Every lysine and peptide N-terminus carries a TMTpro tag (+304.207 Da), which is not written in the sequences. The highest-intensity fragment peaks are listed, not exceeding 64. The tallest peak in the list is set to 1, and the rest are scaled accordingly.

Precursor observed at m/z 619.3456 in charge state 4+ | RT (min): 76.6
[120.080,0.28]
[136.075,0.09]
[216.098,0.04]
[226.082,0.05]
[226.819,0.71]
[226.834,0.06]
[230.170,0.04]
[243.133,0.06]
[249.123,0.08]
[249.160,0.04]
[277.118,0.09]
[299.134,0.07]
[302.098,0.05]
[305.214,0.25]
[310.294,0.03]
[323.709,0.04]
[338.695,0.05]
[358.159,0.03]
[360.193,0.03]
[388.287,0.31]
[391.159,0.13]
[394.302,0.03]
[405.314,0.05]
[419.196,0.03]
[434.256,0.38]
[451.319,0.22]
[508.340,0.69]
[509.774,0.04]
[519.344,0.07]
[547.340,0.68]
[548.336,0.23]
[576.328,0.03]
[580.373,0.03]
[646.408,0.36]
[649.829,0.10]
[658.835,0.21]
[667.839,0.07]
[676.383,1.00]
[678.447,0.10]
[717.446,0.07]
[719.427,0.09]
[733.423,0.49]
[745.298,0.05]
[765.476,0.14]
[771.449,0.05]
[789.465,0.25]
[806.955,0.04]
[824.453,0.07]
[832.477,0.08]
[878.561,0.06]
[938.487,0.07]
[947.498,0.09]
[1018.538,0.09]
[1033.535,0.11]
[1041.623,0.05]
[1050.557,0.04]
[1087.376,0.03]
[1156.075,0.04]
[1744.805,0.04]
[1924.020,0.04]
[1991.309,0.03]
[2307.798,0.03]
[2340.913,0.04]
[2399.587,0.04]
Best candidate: ELVADDATNTVYISGIGK (99%)
Elemental formula: C97[13C]14H182N22[15N]4O36; Monoisotopic mass: 2473.3561 Da; Bonds covered: 13 of 17; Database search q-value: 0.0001; Measured neutral mass: 2473.353 Da
Matched peaks: 451.32 is y1, 508.34 is y2, 678.45 is y4, 765.48 is y5, 878.56 is y6, 1041.62 is y7, 434.26 is b1, 547.34 is b2, 646.41 is b3, 717.45 is b4, 832.48 is b5, 947.50 is b6, 1018.54 is b7, 519.34 is a2, 302.10 is int. ADD, 136.08 is imm Y, 305.21 is cleaved tag

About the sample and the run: Enzyme used for proteolysis: trypsin. Instrument for these spectra: Orbitrap Fusion Lumos.